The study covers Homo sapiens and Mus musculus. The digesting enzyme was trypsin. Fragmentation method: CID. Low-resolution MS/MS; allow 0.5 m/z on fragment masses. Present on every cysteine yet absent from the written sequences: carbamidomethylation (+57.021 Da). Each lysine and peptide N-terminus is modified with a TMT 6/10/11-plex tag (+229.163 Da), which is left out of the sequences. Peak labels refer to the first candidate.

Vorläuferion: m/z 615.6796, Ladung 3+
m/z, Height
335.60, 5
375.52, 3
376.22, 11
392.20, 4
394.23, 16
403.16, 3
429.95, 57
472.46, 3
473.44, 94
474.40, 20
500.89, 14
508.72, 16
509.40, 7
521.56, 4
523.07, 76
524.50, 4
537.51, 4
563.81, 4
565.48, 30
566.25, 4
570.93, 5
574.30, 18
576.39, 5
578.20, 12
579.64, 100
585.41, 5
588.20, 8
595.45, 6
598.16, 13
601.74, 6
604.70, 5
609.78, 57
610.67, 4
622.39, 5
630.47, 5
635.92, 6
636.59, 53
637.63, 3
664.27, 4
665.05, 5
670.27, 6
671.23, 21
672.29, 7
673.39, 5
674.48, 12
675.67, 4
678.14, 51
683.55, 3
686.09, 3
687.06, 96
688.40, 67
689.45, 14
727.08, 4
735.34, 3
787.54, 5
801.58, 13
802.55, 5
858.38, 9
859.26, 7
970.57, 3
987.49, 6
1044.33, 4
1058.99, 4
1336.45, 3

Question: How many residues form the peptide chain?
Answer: It has 11 residues.

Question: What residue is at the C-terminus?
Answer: K, that is, lysine.

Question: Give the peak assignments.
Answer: 376.22 y_1, 473.44 y_2, 574.30 y_3, 688.40 y_4, 801.58 y_5, 987.49 y_6, 674.48 b_3, 787.54 b_4, 394.23 b_4(2+), 858.38 b_5, 429.95 b_5(2+), 523.07 b_6(2+), 579.64 b_7(2+), 636.59 b_8(2+), 687.06 b_9(2+), 671.23 y_4-NH3, 609.78 p-H2O(3+), 474.40 y_2 isotope, 672.29 y_4-NH3 isotope, 675.67 b_3 isotope, 689.45 y_4 isotope, 802.55 y_5 isotope

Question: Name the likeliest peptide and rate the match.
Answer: FCHLAWINTPK
Match confidence: confident, 99%
Also possible: none in contention

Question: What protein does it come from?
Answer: Peroxiredoxin-1 (Prdx1, P35700, Mus musculus), residues 82 to 92.

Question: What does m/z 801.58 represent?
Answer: m/z 801.58 is identified as y_5, representing the last 5 residues (INTPK), charge 1+.

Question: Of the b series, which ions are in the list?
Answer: b3, b4, b5, b6, b7, b8 and b9.